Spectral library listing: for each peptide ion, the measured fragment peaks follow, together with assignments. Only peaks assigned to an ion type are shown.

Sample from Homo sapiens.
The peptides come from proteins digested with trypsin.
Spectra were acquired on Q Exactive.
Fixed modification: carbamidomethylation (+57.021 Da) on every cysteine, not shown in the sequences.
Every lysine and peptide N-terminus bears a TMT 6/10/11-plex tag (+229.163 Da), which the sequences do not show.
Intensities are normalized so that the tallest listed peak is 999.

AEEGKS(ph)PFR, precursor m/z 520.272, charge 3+
'112.087': 150 "imm. R-NH3";
'158.092': 156 "y1-NH3";
'175.119': 832 "y1";
'230.170': 999 "intact tag";
'273.211': 164 "a1";
'301.207': 229 "b1";
'402.213': 141 "y3-NH3";
'419.239': 464 "y3";
'430.249': 272 "b2";
'451.773': 127 "y6-H3PO4^2";
'487.287': 150 "b5^2";
'487.612': 723 "precursor-H3PO4^3";
'559.290': 248 "b3";
'616.310': 114 "b4"
Confidence in the match: firm

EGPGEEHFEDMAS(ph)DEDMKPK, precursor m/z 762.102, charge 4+
'110.071': 999 "imm. H";
'120.081': 166 "imm. F";
'230.170': 605 "intact tag";
'267.108': 74 "int EH";
'359.212': 197 "b1";
'376.275': 275 "y1";
'416.233': 124 "b2";
'473.327': 530 "y2";
'481.316': 311 "y4^2";
'483.229': 341 "b7^2";
'570.307': 147 "b4";
'603.348': 147 "y6^2";
'671.354': 188 "a5";
'678.797': 245 "b10^2";
'699.349': 458 "b5";
'730.892': 102 "y9-H3PO4^2";
'796.413': 144 "y10-H3PO4^2";
'800.396': 259 "a6";
'828.391': 820 "b6";
'918.447': 78 "y12-H3PO4^2";
'965.451': 74 "b7"
Confidence in the match: firm

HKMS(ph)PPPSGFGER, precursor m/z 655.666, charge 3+
'110.071': 76 "imm. H";
'120.081': 95 "imm. F";
'158.092': 72 "y1-NH3";
'175.119': 214 "y1";
'230.170': 999 "intact tag";
'339.234': 130 "a1";
'361.184': 68 "y3";
'362.746': 310 "b2^2";
'367.229': 213 "b1";
'428.267': 126 "b3^2";
'462.777': 543 "b4-H3PO4^2";
'489.306': 120 "int KM";
'511.304': 111 "b5-H3PO4^2";
'565.273': 68 "y5";
'623.006': 86 "precursor-H3PO4^3";
'749.354': 258 "y7";
'829.382': 110 "y8-NH3";
'846.407': 230 "y8";
'926.439': 82 "y9-NH3";
'943.461': 513 "y9";
'1012.478': 83 "y10-H3PO4"
Confidence in the match: firm

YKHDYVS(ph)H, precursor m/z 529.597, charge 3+
'110.071': 969 "imm. H";
'156.076': 134 "y1";
'225.098': 137 "y2-H3PO4";
'230.170': 676 "intact tag";
'444.277': 98 "b3^2";
'501.791': 999 "b4^2";
'583.319': 113 "b5^2";
'610.349': 223 "int KHD"
Confidence in the match: good
Runners-up: YKHDY(ph)VSH (speculative)

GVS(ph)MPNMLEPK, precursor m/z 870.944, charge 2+
'230.170': 843 "intact tag";
'287.191': 172 "b1";
'358.265': 161 "a2";
'376.275': 341 "y1";
'386.260': 142 "b2";
'455.282': 252 "b3-H3PO4";
'473.328': 999 "y2";
'584.361': 79 "y3-H2O";
'586.320': 203 "b4-H3PO4";
'602.371': 64 "y3";
'846.494': 201 "y5"
Confidence in the match: firm